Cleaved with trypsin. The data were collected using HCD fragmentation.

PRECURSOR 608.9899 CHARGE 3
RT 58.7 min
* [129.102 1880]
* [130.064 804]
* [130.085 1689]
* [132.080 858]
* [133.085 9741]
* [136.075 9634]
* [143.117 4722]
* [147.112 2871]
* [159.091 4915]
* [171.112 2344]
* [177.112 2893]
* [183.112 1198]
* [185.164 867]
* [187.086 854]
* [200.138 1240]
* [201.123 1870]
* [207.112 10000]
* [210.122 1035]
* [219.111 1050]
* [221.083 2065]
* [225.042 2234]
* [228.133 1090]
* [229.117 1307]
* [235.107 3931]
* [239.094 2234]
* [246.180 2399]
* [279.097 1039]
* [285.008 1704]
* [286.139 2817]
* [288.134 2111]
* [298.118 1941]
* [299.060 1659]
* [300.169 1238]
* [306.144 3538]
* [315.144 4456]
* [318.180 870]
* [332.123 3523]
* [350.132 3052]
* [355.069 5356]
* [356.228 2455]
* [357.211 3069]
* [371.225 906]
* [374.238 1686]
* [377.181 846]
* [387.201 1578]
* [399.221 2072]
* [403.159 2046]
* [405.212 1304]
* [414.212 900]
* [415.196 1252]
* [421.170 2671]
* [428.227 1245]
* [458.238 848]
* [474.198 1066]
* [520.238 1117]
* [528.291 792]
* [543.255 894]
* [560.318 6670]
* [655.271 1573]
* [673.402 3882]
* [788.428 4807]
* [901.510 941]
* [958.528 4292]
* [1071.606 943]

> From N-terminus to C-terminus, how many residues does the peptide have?
Length: 16 residues.

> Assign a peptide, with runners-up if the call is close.
AYDSFAVLGLDLWQVK
Match probability: 99%

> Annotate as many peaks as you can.
129.10: y1-H2O | 130.09: y1-NH3 | 136.08: imm(Y) | 143.12: int. AV-CO | 147.11: y1 | 159.09: imm(W) | 171.11: int. AV | 200.14: int. QV-CO | 201.12: int. LD-CO | 207.11: a2 | 219.11: int. FA | 228.13: int. QV | 229.12: int. LD | 235.11: b2 | 246.18: y2 | 279.10: int. YD | 286.14: int. GLD | 288.13: int. SFA-H2O | 300.17: int. LW | 306.14: int. SFA | 315.14: int. WQ | 318.18: int. FAV | 332.12: b3-H2O | 350.13: b3 | 356.23: y3-H2O | 357.21: y3-NH3 | 374.24: y3 | 399.22: int. LGLD | 405.21: int. SFAV | 414.21: int. WQV | 415.20: int. DLW | 421.17: int. DSFA | 428.23: int. LWQ | 543.26: int. DLWQ | 560.32: y4 | 655.27: b6 | 673.40: y5 | 788.43: y6 | 901.51: y7 | 958.53: y8 | 1071.61: y9

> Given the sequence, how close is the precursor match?
Calc. m/z 608.9892, error +1.1 ppm.

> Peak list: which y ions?
y1, y2, y3, y4, y5, y6, y7, y8 and y9.

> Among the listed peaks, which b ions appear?
b2, b3 and b6.

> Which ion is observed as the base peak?
You are looking at a2 at m/z 207.112, which corresponds to the first 2 residues (AY), charge 1+, minus CO.